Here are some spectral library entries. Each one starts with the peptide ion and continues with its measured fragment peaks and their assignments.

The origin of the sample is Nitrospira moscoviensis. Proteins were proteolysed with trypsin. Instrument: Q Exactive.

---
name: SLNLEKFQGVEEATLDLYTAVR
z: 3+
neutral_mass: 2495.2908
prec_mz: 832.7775
x: [837.448, 173.129, 722.422, 609.338, 175.119, 1051.582, 950.533, 201.124, 315.167, 446.273, 1122.616, 200.140, 228.135, 259.092, 345.225, 960.519, 187.145, 1017.539, 173.093, 240.135, 274.188, 818.409, 560.321, 229.118, 215.140, 428.254, 1116.607, 1251.663, 1380.701, 357.178, 330.167, 241.083, 284.124, 689.367, 183.077, 257.161, 395.154, 819.423, 557.297, 1233.654]
relInt: [100, 87, 71, 57, 51, 51, 47, 43, 36, 31, 25, 20, 19, 18, 17, 16, 15, 14, 13, 13, 12, 12, 12, 12, 12, 12, 12, 11, 11, 11, 10, 10, 9, 9, 9, 9, 9, 8, 8, 8]
annotation: ["y7", "a2", "y6", "y5", "y1", "y9", "y8", "b2", "b3", "y4", "y10", "int(LN-CO)", "int(LN)", "int(EE)", "y3", "b8", "int(TL-CO)", "b9", "int(AT)", null, "y2", null, null, "int(VE)", "int(TL)", "b4", "b10", "y11", "y12", "int(NLE)", "int(TLD)", "int(EE-H2O)", null, null, null, "y2-NH3", null, null, "b5", "y11-H2O"]
ID confidence: 0.99

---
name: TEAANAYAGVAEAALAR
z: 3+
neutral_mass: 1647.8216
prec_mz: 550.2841
x: [136.076, 701.395, 175.119, 501.315, 630.358, 129.103, 239.095, 430.278, 120.081, 857.485, 201.087, 203.103, 558.253, 246.157, 231.097, 225.043, 173.093, 359.240, 928.523, 299.063, 159.092, 321.132, 221.084, 158.093, 186.088, 257.125, 183.149, 540.245, 272.125, 167.056, 188.071, 155.082, 293.137, 183.113, 115.087, 229.131, 251.126, 328.161, 143.118, 157.097]
relInt: [100, 74, 62, 57, 47, 46, 44, 38, 36, 26, 24, 22, 20, 20, 19, 19, 18, 17, 17, 15, 14, 13, 13, 12, 12, 12, 12, 11, 11, 11, 10, 10, 10, 10, 10, 9, 9, 9, 9, 9]
annotation: ["imm Y", "y7", "y1", "y5", "y6", "int(GV-CO)", null, "y4", null, "y9", "int(EA)", "a2", "b6", "y2", "b2", null, "int(EA-CO)", "y3", "y10", null, null, null, null, "y1-NH3", "int(AN)", "int(AAN)", null, "b6-H2O", "int(EAA)", null, null, null, null, null, null, "y2-NH3", null, "int(AANA)", null, "int(GV)"]
ID confidence: 0.99

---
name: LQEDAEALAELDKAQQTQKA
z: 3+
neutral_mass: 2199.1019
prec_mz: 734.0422
x: [242.150, 225.124, 218.150, 201.088, 427.147, 316.114, 1330.702, 272.125, 208.098, 774.414, 356.109, 387.151, 1130.622, 1017.533, 1259.664, 516.195, 240.134, 157.134, 185.129, 230.114, 498.185, 627.231, 298.105, 175.120, 902.503, 447.258, 241.082, 556.188, 239.151, 757.921, 173.093, 399.152, 314.172, 685.363, 187.072, 258.109, 245.076, 385.209, 500.241, 227.103]
relInt: [100, 67, 59, 56, 45, 44, 41, 35, 34, 30, 29, 29, 27, 27, 25, 25, 25, 24, 23, 23, 22, 21, 21, 20, 19, 19, 19, 18, 18, 17, 17, 16, 16, 16, 16, 16, 15, 15, 15, 15]
annotation: ["b2", "b2-NH3", "y2", null, null, "int(EDA)", "y12", "int(AEA)", null, "y7", null, "int(DAEA)", "y10", "y9", "y11", null, null, null, null, null, null, null, "int(EDA-H2O)", null, "y8", "y4", null, null, null, "y14++", null, null, "int(EAL)", "y6-H2O", null, null, null, "int(AEAL)", null, null]
ID confidence: 0.99

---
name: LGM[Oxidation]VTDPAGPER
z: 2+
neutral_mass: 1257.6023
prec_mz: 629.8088
x: [129.103, 626.327, 318.149, 842.401, 175.120, 147.113, 185.166, 205.065, 941.460, 219.117, 110.072, 741.350, 458.234, 612.384, 916.538, 242.187, 689.417, 130.087, 136.076, 242.150, 120.048, 469.312, 247.111, 124.040, 101.072, 304.132, 171.112, 129.093, 275.208, 254.149, 1044.652, 213.160, 789.485, 899.513, 123.081, 155.119, 101.108, 215.140, 120.081, 355.235]
relInt: [100, 83, 23, 21, 17, 15, 13, 12, 11, 11, 10, 8, 8, 8, 8, 7, 7, 7, 7, 6, 6, 6, 6, 6, 6, 6, 5, 5, 5, 5, 5, 5, 5, 5, 4, 4, 4, 4, 4, 4]
annotation: [null, "y6", "b3", "y8", "y1", null, null, null, "y9", null, null, "y7", "y4", null, null, null, null, null, null, null, null, null, null, null, null, "int(GM[Oxidation]V)", "b2", null, null, "b3-CH4SO", null, null, null, null, null, null, null, null, null, null]
ID confidence: 0.99